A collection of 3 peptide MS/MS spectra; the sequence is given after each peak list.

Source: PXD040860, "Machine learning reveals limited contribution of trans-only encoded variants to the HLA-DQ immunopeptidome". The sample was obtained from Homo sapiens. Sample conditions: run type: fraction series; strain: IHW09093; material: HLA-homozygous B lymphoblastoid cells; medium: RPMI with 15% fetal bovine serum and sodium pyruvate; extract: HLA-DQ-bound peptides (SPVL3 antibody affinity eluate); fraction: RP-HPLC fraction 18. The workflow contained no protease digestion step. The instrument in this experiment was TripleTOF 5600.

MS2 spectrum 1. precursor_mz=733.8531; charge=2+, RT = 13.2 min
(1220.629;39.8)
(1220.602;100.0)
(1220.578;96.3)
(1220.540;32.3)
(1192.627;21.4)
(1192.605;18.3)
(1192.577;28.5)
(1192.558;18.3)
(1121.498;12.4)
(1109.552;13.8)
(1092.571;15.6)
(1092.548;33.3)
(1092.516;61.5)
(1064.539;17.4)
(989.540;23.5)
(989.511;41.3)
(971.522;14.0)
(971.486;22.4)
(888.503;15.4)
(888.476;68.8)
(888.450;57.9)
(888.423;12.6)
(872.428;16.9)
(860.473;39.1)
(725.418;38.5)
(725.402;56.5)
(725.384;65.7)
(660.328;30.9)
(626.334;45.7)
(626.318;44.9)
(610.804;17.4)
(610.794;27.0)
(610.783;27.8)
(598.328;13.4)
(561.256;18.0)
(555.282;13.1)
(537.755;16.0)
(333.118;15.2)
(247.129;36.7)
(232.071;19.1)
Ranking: {"VPRSGEVYTCQVE": 0.99}
PTMs: none; Precursor error: +3.1 ppm; Precursor neutral mass: 1465.692 Da
Ion assignments:
y2 247.129
b6 626.318
b7 725.402
b8 888.450
b9 989.511
b10 1092.516
b11 1220.578
b11++ 610.794
b12++ 660.328
b9-H2O 971.486
b10-H2O++ 537.755
a6 598.328
a8 860.473
a11 1192.577
internal PRSGEV 626.334

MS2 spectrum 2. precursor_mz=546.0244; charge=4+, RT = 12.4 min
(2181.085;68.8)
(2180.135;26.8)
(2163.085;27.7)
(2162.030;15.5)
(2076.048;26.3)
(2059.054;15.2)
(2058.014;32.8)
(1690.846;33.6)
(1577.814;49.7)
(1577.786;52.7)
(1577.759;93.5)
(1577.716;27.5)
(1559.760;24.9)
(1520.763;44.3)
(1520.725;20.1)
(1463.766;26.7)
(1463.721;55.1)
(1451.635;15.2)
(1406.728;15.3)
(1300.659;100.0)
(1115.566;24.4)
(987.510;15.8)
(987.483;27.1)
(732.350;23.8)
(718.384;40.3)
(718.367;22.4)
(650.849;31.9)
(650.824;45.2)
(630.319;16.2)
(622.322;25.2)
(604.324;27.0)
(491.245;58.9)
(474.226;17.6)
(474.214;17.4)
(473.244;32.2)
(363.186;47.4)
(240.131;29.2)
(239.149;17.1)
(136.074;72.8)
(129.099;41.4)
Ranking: {"GKQLEDGRTLSDYNIQKES": 0.90}
PTMs: none; Precursor error: -1.1 ppm; Precursor neutral mass: 2180.068 Da
Ion assignments:
y3 363.186
y4 491.245
y5 604.324
y6 718.367
b12 1300.659
b12++ 650.824
b13 1463.721
b13++ 732.350
b14 1577.759
b15 1690.846
b18 2076.048
y4-H2O 473.244
y4-NH3 474.214
b14-H2O 1559.760
b18-H2O 2058.014
b18-NH3 2059.054
prec 2181.085
immonium Y 136.074

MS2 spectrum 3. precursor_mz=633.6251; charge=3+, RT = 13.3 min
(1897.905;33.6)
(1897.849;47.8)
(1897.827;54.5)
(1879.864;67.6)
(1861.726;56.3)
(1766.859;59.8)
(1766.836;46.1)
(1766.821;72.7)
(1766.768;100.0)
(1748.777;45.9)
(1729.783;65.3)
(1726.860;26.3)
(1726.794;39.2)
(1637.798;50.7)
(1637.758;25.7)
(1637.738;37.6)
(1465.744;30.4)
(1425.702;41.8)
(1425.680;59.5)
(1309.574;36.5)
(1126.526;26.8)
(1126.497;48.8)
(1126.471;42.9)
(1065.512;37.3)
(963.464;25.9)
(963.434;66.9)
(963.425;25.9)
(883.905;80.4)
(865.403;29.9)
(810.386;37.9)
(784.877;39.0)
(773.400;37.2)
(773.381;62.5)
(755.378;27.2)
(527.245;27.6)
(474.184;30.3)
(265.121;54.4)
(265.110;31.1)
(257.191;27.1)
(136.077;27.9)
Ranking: {"GDGTGGKSIYGERFPDEN": 0.90}
PTMs: none; Precursor error: +4.9 ppm; Protein's organism: Homo sapiens; Precursor neutral mass: 1897.853 Da
Ion assignments:
y4 474.184
y8 963.425
y9 1126.471
y14++ 784.877
y16 1726.794
b9 773.381
b14 1425.680
b16 1637.758
b17 1766.821
b17++ 883.905
y11-NH3 1309.574
b9-H2O 755.378
b16-H2O++ 810.386
b17-H2O 1748.777
immonium Y 136.077